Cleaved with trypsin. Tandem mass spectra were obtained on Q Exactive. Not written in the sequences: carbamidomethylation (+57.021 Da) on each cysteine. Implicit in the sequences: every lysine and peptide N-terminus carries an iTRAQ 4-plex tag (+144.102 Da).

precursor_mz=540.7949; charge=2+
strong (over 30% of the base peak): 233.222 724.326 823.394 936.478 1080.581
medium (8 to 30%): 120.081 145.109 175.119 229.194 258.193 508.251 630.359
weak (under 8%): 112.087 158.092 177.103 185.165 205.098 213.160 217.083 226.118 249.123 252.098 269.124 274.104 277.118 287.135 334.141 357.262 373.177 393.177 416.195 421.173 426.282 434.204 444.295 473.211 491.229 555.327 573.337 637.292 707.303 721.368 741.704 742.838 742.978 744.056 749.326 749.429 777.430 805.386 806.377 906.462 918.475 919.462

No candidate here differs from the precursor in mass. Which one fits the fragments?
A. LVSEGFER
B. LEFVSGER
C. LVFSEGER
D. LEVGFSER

Option A: LVSEGFER.

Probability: 0.99
Marked peaks: 112.087 Imm-R-NH3, 120.081 Imm-F, 145.109 intact tag, 158.092 y1-NH3, 175.119 y1, 177.103 int GF-CO, 205.098 int GF, 217.083 int SE, 249.123 int FE-CO, 258.193 b1, 274.104 int SEG, 277.118 int FE, 287.135 y2-NH3, 334.141 int EGF, 357.262 b2, 421.173 int SEGF, 426.282 b3-H2O, 434.204 y3-NH3, 444.295 b3, 491.229 y4-NH3, 508.251 y4, 555.327 b4-H2O, 573.337 b4, 630.359 b5, 637.292 y5, 707.303 y6-NH3, 724.326 y6, 749.429 a6, 777.430 b6, 805.386 y7-H2O, 823.394 y7, 906.462 b7, 1080.581 precursor